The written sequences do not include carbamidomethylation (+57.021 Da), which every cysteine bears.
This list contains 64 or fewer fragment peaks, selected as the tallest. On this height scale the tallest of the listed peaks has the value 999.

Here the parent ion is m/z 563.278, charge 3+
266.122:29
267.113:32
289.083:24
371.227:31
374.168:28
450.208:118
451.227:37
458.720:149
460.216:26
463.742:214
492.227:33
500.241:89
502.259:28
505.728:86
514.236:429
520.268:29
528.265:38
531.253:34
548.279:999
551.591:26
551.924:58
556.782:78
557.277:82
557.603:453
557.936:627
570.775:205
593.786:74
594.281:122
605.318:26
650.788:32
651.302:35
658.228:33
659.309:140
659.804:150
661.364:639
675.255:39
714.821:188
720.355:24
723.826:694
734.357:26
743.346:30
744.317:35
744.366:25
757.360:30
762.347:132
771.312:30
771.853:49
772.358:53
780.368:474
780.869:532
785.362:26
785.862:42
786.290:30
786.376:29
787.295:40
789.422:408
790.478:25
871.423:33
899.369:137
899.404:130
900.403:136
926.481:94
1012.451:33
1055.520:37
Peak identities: 266.122 internal HQ, 371.227 b3+, 374.168 internal PFE, 450.208 b7++, 451.227 y3+, 463.742 y7++, 505.728 b8-NH3++, 514.236 b8++, 528.265 y8++, 531.253 y4-NH3+, 548.279 y4+, 557.277 precursor-H2O+++, 557.603 precursor-NH3+++, 557.936 precursor-NH3+++ iso1, 570.775 b9++, 593.786 y9++, 650.788 y10-NH3++, 659.309 y10++, 661.364 y5+, 714.821 y11-H2O++, 723.826 y11++, 734.357 a6+, 757.360 b12++, 762.347 b6+, 771.853 y12-NH3++, 772.358 y12-NH3++ iso1, 780.368 y12++, 780.869 y12++ iso1, 789.422 y6+, 899.404 b7+, 900.403 b7+ iso1, 926.481 y7+, 1055.520 y8+
Assignment: KIEMMEHQLPFER
Estimated confidence: secure, 99%
Mods: none
Calculated monoisotopic mass: 1686.8222 Da
Bond coverage: 11 of 12
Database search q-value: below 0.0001
Measured neutral mass: 1686.812 Da
Order not shown by the fragments: F11-E12

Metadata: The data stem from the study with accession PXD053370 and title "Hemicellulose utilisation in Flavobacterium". The material is from Flavobacterium sp. F52. Sample details: strain: DSM2064 (UW101); material: whole cells; medium: minimal A medium with glucose. Protease for the digest: trypsin. Data acquired on Orbitrap Fusion.